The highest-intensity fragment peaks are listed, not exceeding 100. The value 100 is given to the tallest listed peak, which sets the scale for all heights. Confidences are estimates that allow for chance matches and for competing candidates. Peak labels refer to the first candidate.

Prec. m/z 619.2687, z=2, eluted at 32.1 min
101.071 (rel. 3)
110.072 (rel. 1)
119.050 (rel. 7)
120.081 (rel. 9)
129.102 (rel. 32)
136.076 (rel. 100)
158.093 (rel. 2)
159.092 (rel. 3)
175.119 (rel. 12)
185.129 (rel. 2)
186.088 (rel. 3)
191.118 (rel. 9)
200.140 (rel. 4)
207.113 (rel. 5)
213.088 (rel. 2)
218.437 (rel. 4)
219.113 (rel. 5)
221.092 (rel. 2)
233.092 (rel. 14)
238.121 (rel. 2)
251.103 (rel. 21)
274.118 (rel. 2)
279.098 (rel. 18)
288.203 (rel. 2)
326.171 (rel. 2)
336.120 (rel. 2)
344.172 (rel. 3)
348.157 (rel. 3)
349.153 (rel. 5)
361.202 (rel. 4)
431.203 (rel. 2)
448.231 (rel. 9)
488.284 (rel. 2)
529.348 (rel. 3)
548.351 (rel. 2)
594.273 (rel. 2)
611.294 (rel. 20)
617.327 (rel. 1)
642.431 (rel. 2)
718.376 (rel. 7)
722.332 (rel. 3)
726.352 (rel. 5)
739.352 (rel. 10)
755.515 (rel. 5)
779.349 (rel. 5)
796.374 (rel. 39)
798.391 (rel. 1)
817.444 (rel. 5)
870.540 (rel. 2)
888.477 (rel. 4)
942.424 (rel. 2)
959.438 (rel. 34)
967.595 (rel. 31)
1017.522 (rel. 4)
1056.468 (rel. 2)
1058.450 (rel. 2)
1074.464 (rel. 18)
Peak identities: 175.12 y1 +R, 361.20 y2 +W, 448.23 y3 +S, 611.29 y4 +Y, 739.35 y5 +Q, 796.37 y6 +G, 959.44 y7 +Y, 1074.46 y8 +D, 279.10 b2 +YD, 158.09 y1-NH3, 344.17 y2-NH3, 431.20 y3-NH3, 594.27 y4-NH3, 722.33 y5-NH3, 779.35 y6-NH3, 251.10 a2, 186.09 GQ internal, 221.09 YG internal, 274.12 SW internal, 336.12 DYG internal, 349.15 YGQ internal, 101.07 immonium Q, 136.08 immonium Y, 159.09 immonium W
Hits:
1) YDYGQYSWR, 99%
Calculated mass: 1236.5200 Da
Precursor mass error: +2.3 ppm
Matched intensity: 64%
Bonds covered: 8 of 8
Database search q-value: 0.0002
Residues the ladder does not order: none
Looks chimeric with: AAKPDLILIAGR (2+), giving 529.35 y5, 642.43 y6, 755.52 y7, 870.54 y8, 967.60 y9

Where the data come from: The digest was prepared with trypsin. Acquisition instrument: Q Exactive.